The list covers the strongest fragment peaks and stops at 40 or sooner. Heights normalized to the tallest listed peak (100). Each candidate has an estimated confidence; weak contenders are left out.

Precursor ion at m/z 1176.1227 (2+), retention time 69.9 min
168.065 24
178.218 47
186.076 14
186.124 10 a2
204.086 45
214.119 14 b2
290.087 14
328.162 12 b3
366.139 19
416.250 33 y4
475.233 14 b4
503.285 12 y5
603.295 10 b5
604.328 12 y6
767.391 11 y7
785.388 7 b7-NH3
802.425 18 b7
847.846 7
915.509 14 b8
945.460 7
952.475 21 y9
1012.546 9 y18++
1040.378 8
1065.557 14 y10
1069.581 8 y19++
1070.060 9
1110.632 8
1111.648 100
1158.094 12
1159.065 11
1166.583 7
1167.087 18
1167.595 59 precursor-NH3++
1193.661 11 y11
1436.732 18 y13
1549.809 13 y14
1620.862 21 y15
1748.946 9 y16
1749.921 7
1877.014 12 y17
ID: NVNFQKAINEKLGQYTSPTAK, probability 0.99
Modifications: none | Elemental formula: C104H167N29O33 | Explained intensity: 50% | Bond coverage: 14 of 20 | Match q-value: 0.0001 | Source protein: Uncharacterized protein (LOC723314, H9H2P7) | Protein positions: 514-534

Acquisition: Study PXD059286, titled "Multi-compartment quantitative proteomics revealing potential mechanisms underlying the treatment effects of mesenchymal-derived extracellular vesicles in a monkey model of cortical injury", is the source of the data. organism=Macaca mulatta. Sample details: material: depleted plasma; health: cortical injury of primary motor cortex; time: 14 days after injury (before second infusion). Enzyme: trypsin. Note that the data were acquired on Orbitrap Fusion Lumos with HCD fragmentation.